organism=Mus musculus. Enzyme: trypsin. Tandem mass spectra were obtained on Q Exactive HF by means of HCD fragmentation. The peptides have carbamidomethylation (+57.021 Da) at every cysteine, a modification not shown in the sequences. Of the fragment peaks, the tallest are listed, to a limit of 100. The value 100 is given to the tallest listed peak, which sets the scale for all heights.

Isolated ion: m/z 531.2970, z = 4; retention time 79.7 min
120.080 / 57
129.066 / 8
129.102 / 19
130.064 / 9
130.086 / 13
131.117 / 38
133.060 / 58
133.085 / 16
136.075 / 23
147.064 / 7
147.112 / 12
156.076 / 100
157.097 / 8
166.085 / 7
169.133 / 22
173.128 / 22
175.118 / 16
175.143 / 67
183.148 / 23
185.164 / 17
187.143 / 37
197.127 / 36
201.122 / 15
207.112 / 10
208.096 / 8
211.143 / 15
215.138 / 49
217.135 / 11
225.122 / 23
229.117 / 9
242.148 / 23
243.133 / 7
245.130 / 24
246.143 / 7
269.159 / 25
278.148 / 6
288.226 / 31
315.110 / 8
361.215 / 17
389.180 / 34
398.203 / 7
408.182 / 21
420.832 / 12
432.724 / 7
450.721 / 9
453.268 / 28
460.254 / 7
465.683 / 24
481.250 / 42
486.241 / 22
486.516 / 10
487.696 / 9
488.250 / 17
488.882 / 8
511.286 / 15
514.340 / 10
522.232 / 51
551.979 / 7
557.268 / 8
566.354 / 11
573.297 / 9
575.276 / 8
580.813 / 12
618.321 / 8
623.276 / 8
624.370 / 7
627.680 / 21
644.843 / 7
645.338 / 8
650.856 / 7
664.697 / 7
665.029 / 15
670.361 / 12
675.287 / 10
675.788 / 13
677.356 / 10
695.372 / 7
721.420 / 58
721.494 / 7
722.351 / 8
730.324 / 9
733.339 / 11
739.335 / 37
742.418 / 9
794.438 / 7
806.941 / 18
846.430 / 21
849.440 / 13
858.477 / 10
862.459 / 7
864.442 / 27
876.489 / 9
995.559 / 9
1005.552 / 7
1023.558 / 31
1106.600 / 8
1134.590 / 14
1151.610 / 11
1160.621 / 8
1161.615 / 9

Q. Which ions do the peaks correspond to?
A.
| m/z | ion |
|---|---|
| 156.076 | y1 |
| 269.159 | y2 |
| 398.203 | y3 |
| 511.286 | y4 |
| 624.370 | y5 |
| 721.420 | y6 |
| 361.215 | y6(2+) |
| 858.477 | y7 |
| 1005.552 | y8 |
| 1106.600 | y9 |
| 650.856 | y11(2+) |
| 876.489 | y15(2+) |
| 627.680 | y16(3+) |
| 670.361 | y17(3+) |
| 242.148 | b2 |
| 225.122 | b2-NH3 |
| 453.268 | internal PILE |
| 566.354 | internal PILEL |
| 120.080 | imm. F |

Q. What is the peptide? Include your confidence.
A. LQEVVRPPPTFHPILELH (high, 99%)

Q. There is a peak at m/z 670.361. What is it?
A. The signal at m/z 670.361 is annotated y17(3+): the last 17 residues (QEVVRPPPTFHPILELH), charge 3+.

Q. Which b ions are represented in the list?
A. b2.

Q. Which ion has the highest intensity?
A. m/z 156.076 = y1; the last residue (H), charge 1+.